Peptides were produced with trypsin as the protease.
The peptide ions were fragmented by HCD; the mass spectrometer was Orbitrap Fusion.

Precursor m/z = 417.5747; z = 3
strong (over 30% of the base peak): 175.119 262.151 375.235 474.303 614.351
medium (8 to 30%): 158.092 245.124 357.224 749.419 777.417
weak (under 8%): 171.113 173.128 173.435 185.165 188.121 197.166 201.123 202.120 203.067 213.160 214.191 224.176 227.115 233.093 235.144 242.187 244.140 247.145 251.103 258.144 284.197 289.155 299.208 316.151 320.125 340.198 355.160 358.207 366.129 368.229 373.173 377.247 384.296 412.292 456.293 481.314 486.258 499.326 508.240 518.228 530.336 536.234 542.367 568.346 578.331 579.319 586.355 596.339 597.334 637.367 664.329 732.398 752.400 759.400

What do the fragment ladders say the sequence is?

With m/z 417.5747 and charge 3+, the precursor has a neutral mass of 1249.702 Da.

y series | from C-terminus | start H2O + H+ (19.018):
y1 175.119: +156.101 = R
y2 262.151: +87.032 = S
y3 375.235: +113.084 = L/I
y4 474.303: +99.068 = V
y5 637.367: +163.064 = Y
y6 752.400: +115.033 = D
Spacing between the final y ion and MH+: 498.31 = a gap that this step does not resolve

Starting from a proton (1.007), the b series reads from the N-terminus:
b2 242.187: +241.180 = a gap that may be K + L/I (this step gives no order)
b3 299.208: +57.021 = G
b4 412.292: +113.084 = L/I
b5 499.326: +87.034 = S
b6 614.351: +115.025 = D
b7 777.417: +163.066 = Y

Reading, N- to C-terminus: [241.180]GLSDYVLSR (unresolved stretches are given as masses). Any L could be I.

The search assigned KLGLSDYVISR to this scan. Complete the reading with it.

241.180 = KL (calculated 241.179)
The peptide's calculated mass is 1249.703 Da.

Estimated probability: 0.99
Fragment ions: 158.092 (y1-NH3) | 171.113 (LG internal) | 173.128 (LS-CO internal) | 175.119 (y1) | 185.165 (VI-CO internal) | 188.121 (y3 2+) | 201.123 (LS internal) | 203.067 (SD internal) | 213.160 (VI internal) | 214.191 (a2) | 224.176 (b2-H2O) | 242.187 (b2) | 244.140 (y2-H2O) | 245.124 (y2-NH3) | 258.144 (GLS internal) | 262.151 (y2) | 284.197 (LGL internal) | 299.208 (b3) | 316.151 (LSD internal) | 357.224 (y3-H2O) | 358.207 (y3-NH3) | 366.129 (SDY internal) | 373.173 (GLSD internal) | 375.235 (y3) | 384.296 (a4) | 412.292 (b4) | 456.293 (y4-H2O) | 474.303 (y4) | 481.314 (b5-H2O) | 499.326 (b5) | 586.355 (a6) | 596.339 (b6-H2O) | 614.351 (b6) | 637.367 (y5) | 749.419 (a7) | 752.400 (y6) | 759.400 (b7-H2O) | 777.417 (b7)